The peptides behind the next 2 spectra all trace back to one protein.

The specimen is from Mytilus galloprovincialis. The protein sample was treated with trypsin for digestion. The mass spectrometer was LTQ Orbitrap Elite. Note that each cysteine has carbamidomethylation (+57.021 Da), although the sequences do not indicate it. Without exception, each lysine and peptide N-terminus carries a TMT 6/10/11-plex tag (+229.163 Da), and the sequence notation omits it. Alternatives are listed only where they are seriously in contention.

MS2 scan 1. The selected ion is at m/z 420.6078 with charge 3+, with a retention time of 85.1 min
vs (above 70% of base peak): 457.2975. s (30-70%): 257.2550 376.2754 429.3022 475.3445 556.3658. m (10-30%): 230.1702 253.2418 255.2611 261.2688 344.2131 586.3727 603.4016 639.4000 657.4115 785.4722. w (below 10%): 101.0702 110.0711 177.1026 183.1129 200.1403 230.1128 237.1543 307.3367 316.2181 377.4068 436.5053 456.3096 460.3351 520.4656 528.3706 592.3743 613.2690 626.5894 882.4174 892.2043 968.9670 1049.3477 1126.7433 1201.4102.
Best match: GGIVTQVK
Assignment confidence: high, 99%
Other contenders: n/a
Fragment matches: 101.07 = imm Q; 230.11 = int(TQ); 230.17 = tag ion; 316.22 = a2; 344.21 = b2; 376.28 = y1; 429.30 = a3; 457.30 = b3; 475.34 = y2; 528.37 = a4; 556.37 = b4; 586.37 = y3-NH3; 603.40 = y3; 639.40 = b5-H2O; 657.41 = b5; 785.47 = b6

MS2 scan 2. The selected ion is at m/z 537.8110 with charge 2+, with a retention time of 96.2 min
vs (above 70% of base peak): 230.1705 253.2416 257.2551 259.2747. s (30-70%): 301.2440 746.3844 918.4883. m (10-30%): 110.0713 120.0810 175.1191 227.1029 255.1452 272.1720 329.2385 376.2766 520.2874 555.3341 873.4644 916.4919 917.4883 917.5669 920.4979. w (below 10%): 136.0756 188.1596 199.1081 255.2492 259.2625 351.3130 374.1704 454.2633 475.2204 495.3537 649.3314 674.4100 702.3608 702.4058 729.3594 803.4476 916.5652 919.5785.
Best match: VPEFTPR
Assignment confidence: high, 99%
Other contenders: n/a
Fragment matches: 120.08 = imm F; 175.12 = y1; 230.17 = tag ion; 255.15 = y2-NH3; 272.17 = y2; 301.24 = a1; 329.24 = b1; 374.17 = int(PEF); 475.22 = int(PEFT); 520.29 = y4; 555.33 = b3; 649.33 = y5; 674.41 = a4; 702.41 = b4; 729.36 = y6-NH3; 746.38 = y6; 803.45 = b5

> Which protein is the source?
E1 ubiquitin-activating enzyme (MGAL_10B049942, A0A8B6GA17).

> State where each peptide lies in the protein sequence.
GGIVTQVK (279-286), VPEFTPR (785-791).

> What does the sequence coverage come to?
15 of 1045 residues; coverage 1%.